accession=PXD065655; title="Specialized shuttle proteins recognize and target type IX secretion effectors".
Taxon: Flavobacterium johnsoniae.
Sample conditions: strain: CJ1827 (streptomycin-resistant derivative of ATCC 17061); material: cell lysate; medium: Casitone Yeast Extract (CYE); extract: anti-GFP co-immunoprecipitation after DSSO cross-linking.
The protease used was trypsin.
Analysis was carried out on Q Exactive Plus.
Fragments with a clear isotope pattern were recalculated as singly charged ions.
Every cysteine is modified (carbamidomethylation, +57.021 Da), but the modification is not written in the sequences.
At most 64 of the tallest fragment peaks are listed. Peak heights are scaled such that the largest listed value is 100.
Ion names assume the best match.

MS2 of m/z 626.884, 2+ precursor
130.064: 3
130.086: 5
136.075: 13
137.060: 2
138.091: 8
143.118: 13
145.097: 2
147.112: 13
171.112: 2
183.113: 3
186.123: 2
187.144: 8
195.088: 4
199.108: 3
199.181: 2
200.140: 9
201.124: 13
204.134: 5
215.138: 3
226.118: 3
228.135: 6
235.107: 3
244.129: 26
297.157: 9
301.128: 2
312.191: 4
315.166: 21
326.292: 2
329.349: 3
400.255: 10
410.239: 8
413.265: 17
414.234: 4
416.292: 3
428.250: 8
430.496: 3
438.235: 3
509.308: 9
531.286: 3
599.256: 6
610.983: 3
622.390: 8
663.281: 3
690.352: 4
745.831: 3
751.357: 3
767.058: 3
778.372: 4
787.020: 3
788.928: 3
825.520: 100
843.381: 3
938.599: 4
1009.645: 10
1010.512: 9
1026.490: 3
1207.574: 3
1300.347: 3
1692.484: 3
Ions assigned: 130.086 -> y1-NH3; 143.118 -> int. VA-CO; 147.112 -> y1; 171.112 -> int. VA; 186.123 -> y2-H2O; 204.134 -> y2; 226.118 -> b3-H2O; 228.135 -> int. GVA; 244.129 -> b3; 297.157 -> b4-H2O; 315.166 -> b4; 400.255 -> a5; 410.239 -> b5-H2O; 413.265 -> y8++; 416.292 -> y4; 428.250 -> b5; 509.308 -> int. PAQIV; 622.390 -> int. PAQIVL; 825.520 -> y8; 938.599 -> y9; 1009.645 -> y10
Candidate: SGVALPAQIVLGK 0.99
Modifications: none
Calculated monoisotopic mass: 1251.7551 Da
Cleavages seen: 6 of 12
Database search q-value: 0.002
Source protein: Peptidase families S8 and S53, subtilisin, kexin, sedolisin (Fjoh_1190, A5FKP7)
Species: Flavobacterium johnsoniae
Residues whose order the peaks leave open: S1-V3, P6-I9, V10-L11